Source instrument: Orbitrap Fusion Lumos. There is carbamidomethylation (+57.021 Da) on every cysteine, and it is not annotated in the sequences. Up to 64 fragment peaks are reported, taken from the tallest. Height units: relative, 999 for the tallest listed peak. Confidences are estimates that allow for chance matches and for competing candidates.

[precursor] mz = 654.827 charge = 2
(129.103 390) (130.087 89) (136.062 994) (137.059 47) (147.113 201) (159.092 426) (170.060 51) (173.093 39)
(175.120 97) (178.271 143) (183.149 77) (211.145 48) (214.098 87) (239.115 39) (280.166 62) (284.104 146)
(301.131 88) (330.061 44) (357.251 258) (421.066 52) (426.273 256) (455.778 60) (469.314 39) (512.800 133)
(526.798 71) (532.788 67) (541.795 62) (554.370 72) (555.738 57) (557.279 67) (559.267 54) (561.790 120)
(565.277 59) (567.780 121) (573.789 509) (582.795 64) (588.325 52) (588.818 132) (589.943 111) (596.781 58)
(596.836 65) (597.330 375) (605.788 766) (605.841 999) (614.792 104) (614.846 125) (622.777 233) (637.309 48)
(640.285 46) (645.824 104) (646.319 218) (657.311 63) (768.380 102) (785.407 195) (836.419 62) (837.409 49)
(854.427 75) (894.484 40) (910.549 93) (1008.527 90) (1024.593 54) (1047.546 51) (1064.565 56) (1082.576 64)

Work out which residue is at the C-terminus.
Lysine, written K.

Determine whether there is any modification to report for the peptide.
Yes. The peptide carries the following: phosphorylation on S7.

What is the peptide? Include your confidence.
WNNNKKS[Phospho]PIK 99%

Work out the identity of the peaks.
147.113 → y_1
357.251 → y_3
894.484 → y_7
1008.527 → y_8
561.790 → y_9 2+
301.131 → b_2
657.311 → b_5
785.407 → b_6
129.103 → y_1-H2O
130.087 → y_1-NH3
426.273 → y_4-H3PO4
554.370 → y_5-H3PO4
910.549 → y_8-H3PO4
455.778 → y_8-H3PO4 2+
1024.593 → y_9-H3PO4
512.800 → y_9-H3PO4 2+
284.104 → b_2-NH3
640.285 → b_5-NH3
768.380 → b_6-NH3
854.427 → b_7-H3PO4
1064.565 → b_9-H3PO4
532.788 → b_9-H3PO4 2+
605.841 → prec-H3PO4 2+
645.824 → prec-H2O 2+
646.319 → prec-NH3 2+
183.149 → int PI-CO
211.145 → int PI
159.092 → immonium W

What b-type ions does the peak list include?
b2, b5 and b6.